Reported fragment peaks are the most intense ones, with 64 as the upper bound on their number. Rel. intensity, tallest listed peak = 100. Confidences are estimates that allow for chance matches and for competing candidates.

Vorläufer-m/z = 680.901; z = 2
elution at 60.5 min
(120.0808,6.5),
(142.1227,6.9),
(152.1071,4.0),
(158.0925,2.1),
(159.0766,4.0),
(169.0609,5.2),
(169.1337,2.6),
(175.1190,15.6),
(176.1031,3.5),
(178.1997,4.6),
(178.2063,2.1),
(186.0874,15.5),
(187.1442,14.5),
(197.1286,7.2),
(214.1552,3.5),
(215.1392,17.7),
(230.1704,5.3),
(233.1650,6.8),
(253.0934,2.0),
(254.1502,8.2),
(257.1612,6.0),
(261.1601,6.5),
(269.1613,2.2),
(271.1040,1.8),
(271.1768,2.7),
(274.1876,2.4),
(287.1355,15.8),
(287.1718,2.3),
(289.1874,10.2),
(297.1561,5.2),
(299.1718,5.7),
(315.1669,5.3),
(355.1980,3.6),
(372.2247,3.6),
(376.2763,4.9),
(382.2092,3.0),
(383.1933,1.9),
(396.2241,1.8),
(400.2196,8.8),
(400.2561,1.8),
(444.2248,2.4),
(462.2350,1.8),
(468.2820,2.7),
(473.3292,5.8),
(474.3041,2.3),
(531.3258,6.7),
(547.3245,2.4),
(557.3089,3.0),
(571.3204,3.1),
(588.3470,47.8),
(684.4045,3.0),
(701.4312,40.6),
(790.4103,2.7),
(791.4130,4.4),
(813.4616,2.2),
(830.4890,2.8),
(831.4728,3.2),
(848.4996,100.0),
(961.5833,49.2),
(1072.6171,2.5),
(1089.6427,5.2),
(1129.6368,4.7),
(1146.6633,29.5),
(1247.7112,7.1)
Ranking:
1. LTGQIFLGGSIVR	0.99
Modifications: none; Calculated monoisotopic mass: 1359.7874 Da; Share of listed intensity explained: 81%; Cleavages seen: 11 of 12; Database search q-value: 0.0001; Taxon: Mus musculus
Fragment matches:
imm. F	120.0808
y1-NH3	158.0925
int TG	159.0766
y1	175.1190
int GQ	186.0874
a2	187.1442
b2-H2O	197.1286
b2	215.1392
int IF-CO	233.1650
b3-H2O	254.1502
y2-NH3	257.1612
int IF	261.1601
y2	274.1876
int TGQ	287.1355
int GQI	299.1718
int LGGS	315.1669
a4	372.2247
b4-H2O	382.2092
b4-NH3	383.1933
b4	400.2196
y4	474.3041
y5	531.3258
y6-NH3	571.3204
y6	588.3470
y7-NH3	684.4045
y7	701.4312
y8-NH3	831.4728
y8	848.4996
y9	961.5833
y10-NH3	1072.6171
y10	1089.6427
y11-NH3	1129.6368
y11	1146.6633
y12	1247.7112

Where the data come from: The specimen is from Mus musculus. Recorded for this sample: run type: fraction series; material: liver; genotype: Hlcs floxed; time: 24 h fasted; tmt mix: eGFP-injected control and iCre-injected Hlcs liver knockout; fraction: 5. Digestion enzyme: trypsin. Fragmentation by HCD; spectra measured on Orbitrap Fusion Lumos.